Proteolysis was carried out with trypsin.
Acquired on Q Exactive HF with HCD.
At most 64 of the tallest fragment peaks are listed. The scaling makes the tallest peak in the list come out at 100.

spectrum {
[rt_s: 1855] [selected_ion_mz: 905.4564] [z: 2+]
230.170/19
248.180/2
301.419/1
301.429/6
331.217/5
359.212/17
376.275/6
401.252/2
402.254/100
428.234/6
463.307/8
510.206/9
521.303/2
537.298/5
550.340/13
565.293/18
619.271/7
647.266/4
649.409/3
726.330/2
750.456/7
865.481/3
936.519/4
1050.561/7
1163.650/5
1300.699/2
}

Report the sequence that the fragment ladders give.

The precursor is at m/z 905.4564, its charge is 2+, and its neutral mass is 1808.898 Da.

y ions in order from the C-terminus, measured from water plus a proton (19.018):
y1 376.275: +357.257 = K(+229.16)
y2 463.307: +87.032 = S
y3 550.340: +87.033 = S
y4 649.409: +99.069 = V
y5 750.456: +101.047 = T
y6 865.481: +115.025 = D
y7 936.519: +71.038 = A
y8 1050.561: +114.042 = N
y9 1163.650: +113.089 = L/I
y10 1300.699: +137.049 = H
Delta mass, final y ion to intact peptide (MH+): 509.21 = a gap (residues unknown)

b series read N-terminus first; origin at a proton (1.007):
b1 359.212: +358.205 = E with the terminal +229.16
b2 510.206: +150.994 = C(+47.98)
b3 647.266: +137.060 = H

Matched peptide: [TMT6plex]-EC[Trioxidation]HLNADTVSSK[TMT6plex]. Calculated mass: 1808.898 Da. Caveat: nothing in these steps tells L from I.

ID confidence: very likely
What each peak is:
m/z 230.17: cleaved tag
m/z 331.22: a1
m/z 359.21: b1
m/z 376.28: y1
m/z 463.31: y2
m/z 510.21: b2
m/z 550.34: y3
m/z 619.27: a3
m/z 647.27: b3
m/z 649.41: y4
m/z 750.46: y5
m/z 865.48: y6
m/z 936.52: y7
m/z 1050.56: y8
m/z 1163.65: y9
m/z 1300.70: y10